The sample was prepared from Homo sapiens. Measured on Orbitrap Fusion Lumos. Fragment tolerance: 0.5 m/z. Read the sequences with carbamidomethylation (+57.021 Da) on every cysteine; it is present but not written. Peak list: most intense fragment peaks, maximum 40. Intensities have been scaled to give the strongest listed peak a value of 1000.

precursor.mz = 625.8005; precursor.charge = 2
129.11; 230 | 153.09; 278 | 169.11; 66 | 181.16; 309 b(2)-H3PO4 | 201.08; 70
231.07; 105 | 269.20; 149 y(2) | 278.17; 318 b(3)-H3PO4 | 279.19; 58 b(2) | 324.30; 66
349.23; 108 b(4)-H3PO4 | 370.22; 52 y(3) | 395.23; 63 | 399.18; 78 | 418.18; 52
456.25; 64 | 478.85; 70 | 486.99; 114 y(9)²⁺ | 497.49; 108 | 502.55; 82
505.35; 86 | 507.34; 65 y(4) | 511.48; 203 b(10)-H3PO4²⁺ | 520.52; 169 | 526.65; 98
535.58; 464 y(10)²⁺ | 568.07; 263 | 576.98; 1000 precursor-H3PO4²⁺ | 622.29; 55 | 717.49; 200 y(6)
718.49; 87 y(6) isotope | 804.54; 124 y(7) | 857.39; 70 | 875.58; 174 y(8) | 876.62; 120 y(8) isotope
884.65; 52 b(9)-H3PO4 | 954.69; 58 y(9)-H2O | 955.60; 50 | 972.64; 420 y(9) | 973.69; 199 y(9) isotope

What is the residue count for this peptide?
The peptide is 11 residues long.

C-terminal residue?
Leucine or isoleucine (L/I)

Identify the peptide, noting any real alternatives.
T(ph)PPASPLHTHI
Estimated confidence: 0.99

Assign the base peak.
It is precursor-H3PO4²⁺ at m/z 576.98: the whole peptide after loss of phosphoric acid.

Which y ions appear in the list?
y2, y3, y4, y6, y7, y8, y9 and y10.